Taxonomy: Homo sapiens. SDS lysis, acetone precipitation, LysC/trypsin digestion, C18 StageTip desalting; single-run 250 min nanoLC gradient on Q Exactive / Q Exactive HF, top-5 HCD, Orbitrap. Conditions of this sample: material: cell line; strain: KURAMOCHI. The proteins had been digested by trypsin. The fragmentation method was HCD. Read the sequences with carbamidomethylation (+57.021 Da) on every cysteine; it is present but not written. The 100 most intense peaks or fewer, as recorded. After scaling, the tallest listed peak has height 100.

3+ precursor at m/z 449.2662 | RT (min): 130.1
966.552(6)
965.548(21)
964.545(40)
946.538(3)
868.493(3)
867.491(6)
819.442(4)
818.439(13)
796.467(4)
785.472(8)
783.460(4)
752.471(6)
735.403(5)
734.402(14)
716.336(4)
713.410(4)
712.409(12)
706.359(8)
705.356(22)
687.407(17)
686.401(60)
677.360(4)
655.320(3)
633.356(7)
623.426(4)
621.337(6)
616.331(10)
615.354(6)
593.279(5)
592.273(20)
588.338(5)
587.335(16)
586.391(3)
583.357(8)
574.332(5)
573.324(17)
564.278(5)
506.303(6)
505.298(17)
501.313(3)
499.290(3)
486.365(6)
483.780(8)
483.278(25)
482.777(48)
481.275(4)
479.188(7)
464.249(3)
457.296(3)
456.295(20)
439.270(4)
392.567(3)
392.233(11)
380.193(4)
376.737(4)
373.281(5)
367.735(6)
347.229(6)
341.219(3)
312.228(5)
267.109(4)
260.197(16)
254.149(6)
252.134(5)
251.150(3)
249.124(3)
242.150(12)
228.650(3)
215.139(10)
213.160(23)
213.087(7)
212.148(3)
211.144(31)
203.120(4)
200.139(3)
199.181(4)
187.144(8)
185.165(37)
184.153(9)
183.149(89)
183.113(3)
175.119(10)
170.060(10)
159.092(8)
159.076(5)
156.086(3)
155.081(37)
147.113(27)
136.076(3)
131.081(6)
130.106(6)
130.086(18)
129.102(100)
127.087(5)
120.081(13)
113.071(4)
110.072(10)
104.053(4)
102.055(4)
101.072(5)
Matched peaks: 147.113 = y1 | 260.197 = y2 | 373.281 = y3 | 187.144 = y3 2+ | 486.365 = y4 | 623.426 = y5 | 752.471 = y6 | 376.737 = y6 2+ | 867.491 = y7 | 964.545 = y8 | 482.777 = y8 2+ | 392.233 = y10 3+ | 129.102 = y1-H2O | 130.086 = y1-NH3 | 367.735 = y6-H2O 2+ | 946.538 = y8-H2O | 251.150 = b2-H2O | 252.134 = b2-NH3 | 183.113 = b3-NH3 2+ | 705.356 = b6-H2O | 380.193 = internal EHL | 479.188 = internal PDEH | 592.273 = internal PDEHL | 102.055 = imm E | 110.072 = imm H | 130.106 = y1-H2O 13C | 392.567 = y10 3+ 13C | 483.278 = y8 2+ 13C | 483.780 = y8 2+ 13C2 | 593.279 = internal PDEHL 13C | 706.359 = b6-H2O 13C | 868.493 = y7 13C | 965.548 = y8 13C | 966.552 = y8 13C2
Top candidate: (+43.01)-KPIPDEHLILK (99%)
PTMs: carbamylation on the N-terminus
Elemental formula: C62H104N16O17
Precursor mass error: +0.2 ppm
Intensity explained: 41%
Protein: Protein transport protein Sec31A (SEC31A, O94979)